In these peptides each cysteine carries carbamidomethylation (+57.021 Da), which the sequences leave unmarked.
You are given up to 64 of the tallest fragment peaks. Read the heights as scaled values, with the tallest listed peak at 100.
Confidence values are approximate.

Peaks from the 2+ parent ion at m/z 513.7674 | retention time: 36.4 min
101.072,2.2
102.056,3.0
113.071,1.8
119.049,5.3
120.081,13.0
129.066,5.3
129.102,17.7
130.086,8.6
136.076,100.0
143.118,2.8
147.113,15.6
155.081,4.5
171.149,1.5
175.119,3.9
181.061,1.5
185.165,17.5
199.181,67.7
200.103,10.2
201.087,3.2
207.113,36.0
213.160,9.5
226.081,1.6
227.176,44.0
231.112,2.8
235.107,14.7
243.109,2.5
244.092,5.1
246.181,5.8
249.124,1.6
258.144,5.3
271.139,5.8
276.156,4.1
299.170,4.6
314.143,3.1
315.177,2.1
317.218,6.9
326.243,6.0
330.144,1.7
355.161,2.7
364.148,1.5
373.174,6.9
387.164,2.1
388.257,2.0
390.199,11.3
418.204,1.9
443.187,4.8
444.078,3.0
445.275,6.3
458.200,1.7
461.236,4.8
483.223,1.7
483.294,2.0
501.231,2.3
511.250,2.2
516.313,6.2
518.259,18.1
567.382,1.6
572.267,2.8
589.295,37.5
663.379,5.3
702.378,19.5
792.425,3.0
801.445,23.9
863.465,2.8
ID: YAEFAGAAVK [near certain, 99%]
Molecular formula: C48H71N11O14
Calculated monoisotopic mass: 1025.5182 Da
Error: +2.0 ppm
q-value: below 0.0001
From protein: Hydrolase, alpha/beta domain protein (FUT82_13845, A0A0B7GUP8)
Protein positions: 44-53
Assigned peaks: immonium E = 102.056, immonium F = 120.081, y1-H2O = 129.102, y1-NH3 = 130.086, immonium Y = 136.076, y1 = 147.113, internal-AGA = 200.103, a2 = 207.113, b2 = 235.107, y2 = 246.181, internal-AGAA = 271.139, internal-GAAV = 299.170, y3 = 317.218, b3 = 364.148, y4 = 388.257, y5 = 445.275, y6 = 516.313, y7 = 663.379, y8 = 792.425, y9 = 863.465
Probable co-eluting peptide: IIVIAGANEK [z=2] - b2 = 227.176, y2 = 276.156, b3 = 326.243, y3 = 390.199, y4 = 461.236, y5 = 518.259, b6 = 567.382, y6 = 589.295, y7 = 702.378, y8 = 801.445

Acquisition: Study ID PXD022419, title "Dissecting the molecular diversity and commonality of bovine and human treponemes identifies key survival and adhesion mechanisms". Conditions of this sample: material: cell pellet. Proteolysis: trypsin. The measurements were made on Q Exactive.